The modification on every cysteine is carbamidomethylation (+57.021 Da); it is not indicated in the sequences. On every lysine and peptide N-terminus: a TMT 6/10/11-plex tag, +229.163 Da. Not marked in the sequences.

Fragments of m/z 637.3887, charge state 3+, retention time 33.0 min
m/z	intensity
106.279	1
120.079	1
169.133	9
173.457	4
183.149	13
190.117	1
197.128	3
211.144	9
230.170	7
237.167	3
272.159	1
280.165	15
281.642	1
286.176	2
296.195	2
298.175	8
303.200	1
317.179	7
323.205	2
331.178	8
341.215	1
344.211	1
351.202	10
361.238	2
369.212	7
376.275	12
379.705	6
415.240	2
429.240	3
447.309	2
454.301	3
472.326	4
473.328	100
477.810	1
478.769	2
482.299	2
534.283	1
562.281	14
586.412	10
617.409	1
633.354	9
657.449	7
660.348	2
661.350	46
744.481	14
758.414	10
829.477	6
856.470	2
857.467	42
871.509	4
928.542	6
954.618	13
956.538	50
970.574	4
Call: NW[Dioxidation]VPVVPLSALPK
Posterior probability: 0.90
Alternative assignments: none found
Mods: dioxidation on W2 | Chemical formula: C85[13C]8H150N18[15N]2O22 | Calculated monoisotopic mass: 1909.1443 Da | Bonds covered: 10 of 12 | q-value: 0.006 | Precursor neutral mass: 1909.144 Da
Peak annotations: 169.133 int. VP-CO | 183.149 int. PL-CO | 197.128 int. VP | 211.144 int. PL | 230.170 intact tag | 237.167 y2^2+ | 272.159 int. LSA | 280.165 int. PLS-H2O | 296.195 int. VPV | 298.175 int. PLS | 344.211 b1 | 369.212 int. PLSA | 376.275 y1 | 473.328 y2 | 477.810 y7^2+ | 482.299 int. PLSAL | 534.283 a2 | 562.281 b2 | 586.412 y3 | 633.354 a3 | 657.449 y4 | 661.350 b3 | 744.481 y5 | 829.477 a5 | 857.467 b5 | 928.542 a6 | 954.618 y7 | 956.538 b6

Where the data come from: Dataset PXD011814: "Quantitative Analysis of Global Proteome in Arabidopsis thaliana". Species sampled: Arabidopsis thaliana. The sample: material: seedling. Proteolysis: trypsin. How were the spectra acquired? On Q Exactive, using HCD.